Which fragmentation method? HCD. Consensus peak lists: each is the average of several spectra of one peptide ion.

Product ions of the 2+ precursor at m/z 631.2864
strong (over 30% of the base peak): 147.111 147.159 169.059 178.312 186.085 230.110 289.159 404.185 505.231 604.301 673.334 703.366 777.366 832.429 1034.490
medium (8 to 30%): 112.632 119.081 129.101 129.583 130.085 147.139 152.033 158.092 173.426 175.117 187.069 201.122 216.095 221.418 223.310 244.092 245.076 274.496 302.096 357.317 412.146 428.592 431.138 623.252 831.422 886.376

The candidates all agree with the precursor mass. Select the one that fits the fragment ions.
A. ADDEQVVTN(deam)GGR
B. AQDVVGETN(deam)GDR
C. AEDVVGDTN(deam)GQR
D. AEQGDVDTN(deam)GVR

A (ADDEQVVTN(deam)GGR).

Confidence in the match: 0.99
Ions assigned: 158.092 [y1-NH3], 169.059 [b2-H2O], 175.117 [y1], 187.069 [b2], 289.159 [y3], 302.096 [b3], 404.185 [y4], 431.138 [b4], 505.231 [y5], 604.301 [y6], 703.366 [y7], 831.422 [y8]